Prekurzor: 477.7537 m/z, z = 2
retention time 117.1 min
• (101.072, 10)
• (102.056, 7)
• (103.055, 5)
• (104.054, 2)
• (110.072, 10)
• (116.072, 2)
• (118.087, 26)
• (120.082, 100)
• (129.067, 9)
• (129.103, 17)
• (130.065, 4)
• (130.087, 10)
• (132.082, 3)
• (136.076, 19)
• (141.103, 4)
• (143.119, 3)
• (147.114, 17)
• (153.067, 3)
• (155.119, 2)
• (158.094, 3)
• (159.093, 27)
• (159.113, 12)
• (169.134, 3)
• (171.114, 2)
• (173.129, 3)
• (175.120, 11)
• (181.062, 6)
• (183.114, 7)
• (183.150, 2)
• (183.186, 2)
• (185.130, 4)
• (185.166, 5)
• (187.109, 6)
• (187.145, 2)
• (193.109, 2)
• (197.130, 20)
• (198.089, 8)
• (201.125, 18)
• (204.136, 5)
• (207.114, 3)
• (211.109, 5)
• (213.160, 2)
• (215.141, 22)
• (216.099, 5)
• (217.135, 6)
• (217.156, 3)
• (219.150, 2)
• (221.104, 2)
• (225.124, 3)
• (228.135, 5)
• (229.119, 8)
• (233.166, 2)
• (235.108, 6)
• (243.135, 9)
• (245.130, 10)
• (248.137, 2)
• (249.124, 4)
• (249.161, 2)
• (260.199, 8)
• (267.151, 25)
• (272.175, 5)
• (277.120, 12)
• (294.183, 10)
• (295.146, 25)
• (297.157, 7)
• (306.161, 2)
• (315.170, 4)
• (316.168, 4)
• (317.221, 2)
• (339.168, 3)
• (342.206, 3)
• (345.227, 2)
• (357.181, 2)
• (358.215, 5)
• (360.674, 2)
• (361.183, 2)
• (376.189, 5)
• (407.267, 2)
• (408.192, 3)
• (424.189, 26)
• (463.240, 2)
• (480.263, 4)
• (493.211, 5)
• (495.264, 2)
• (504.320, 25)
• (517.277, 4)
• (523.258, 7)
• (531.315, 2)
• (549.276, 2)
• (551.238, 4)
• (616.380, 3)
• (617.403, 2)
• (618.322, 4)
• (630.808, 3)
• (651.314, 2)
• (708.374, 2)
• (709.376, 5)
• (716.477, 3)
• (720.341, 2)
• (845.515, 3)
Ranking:
  FFEVQSVV (high)
PTMs: none
Chemical formula: C46H67N9O13
Protein match: Emp24p (EMP24, Q59V63)
Protein's organism: Candida albicans
Peak annotations:
Q immonium: 101.072
E immonium: 102.056
y1: 118.087
F immonium: 120.082
y2: 217.156
a2: 267.151
b2: 295.146
VQS-H2O internal: 297.157
VQS internal: 315.170
EVQ-H2O internal: 339.168
EVQ internal: 357.181
FEV internal: 376.189
b3: 424.189
a4: 495.264
b4: 523.258
y5: 531.315
b5: 651.314
b6-H2O: 720.341

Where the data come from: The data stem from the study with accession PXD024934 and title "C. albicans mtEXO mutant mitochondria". The sample material stems from Candida albicans. Recorded for this sample: material: isolated mitochondria; extract: FASP trypsin digest. The proteins were cleaved with trypsin. Run on LTQ Orbitrap Elite, fragmented with HCD.